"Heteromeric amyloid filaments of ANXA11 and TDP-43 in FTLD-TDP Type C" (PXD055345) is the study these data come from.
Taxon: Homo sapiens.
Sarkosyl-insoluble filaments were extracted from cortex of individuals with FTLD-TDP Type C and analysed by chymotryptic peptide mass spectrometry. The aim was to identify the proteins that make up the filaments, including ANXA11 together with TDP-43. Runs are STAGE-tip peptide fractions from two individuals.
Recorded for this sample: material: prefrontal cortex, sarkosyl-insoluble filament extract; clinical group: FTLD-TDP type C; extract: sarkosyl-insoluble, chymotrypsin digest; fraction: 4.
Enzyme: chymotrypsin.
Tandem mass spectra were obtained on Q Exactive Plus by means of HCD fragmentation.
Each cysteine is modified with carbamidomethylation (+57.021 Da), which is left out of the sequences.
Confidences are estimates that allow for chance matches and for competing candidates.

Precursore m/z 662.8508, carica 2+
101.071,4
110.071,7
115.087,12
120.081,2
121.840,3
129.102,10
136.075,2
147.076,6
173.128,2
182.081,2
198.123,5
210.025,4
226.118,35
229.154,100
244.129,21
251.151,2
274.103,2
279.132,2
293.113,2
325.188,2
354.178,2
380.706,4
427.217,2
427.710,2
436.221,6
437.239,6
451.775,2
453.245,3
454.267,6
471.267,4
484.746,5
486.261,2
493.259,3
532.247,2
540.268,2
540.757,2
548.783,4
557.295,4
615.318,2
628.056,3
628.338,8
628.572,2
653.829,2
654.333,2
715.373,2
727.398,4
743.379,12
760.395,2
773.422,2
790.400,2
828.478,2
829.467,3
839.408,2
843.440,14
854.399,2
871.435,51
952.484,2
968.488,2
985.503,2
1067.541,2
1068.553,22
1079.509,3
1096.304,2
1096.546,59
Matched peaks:
| m/z | ion |
|---|---|
| 229.15 | y2 |
| 1096.55 | b11 |
| 871.44 | b9 |
| 226.12 | int. QP |
| 1068.55 | a11 |
| 843.44 | a9 |
| 743.38 | b8 |
| 436.22 | b9^2 |
| 454.27 | y4 |
| 437.24 | y4-17 |
| 484.75 | b10^2 |
| 198.12 | int. QP-28 |
| 471.27 | b5 |
| 548.78 | b11^2 |
| 101.07 | immonium Q |
| 1079.51 | b11-17 |
| 654.33 | precursor-17^2 |
| 540.27 | b11-17^2 |
| 427.22 | b9-18^2 |
| 427.71 | b9-17^2 |
| 354.18 | int. QQP |
| 854.40 | b9-17 |
| 615.32 | b7 |
| 968.49 | b10 |
Leading candidate: SGIGRSGQQPQPL (confidence 0.99)
Modified residues: none
Calculated monoisotopic mass: 1323.6895 Da
Precursor mass error: -1.9 ppm
Explained intensity: 71%
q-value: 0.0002
Source protein: Probable ATP-dependent RNA helicase DDX17 (DDX17, Q92841)
Residues: 680-692
Organism: Homo sapiens
Order taken from the database: S1-R5, S6-G7, P12-L13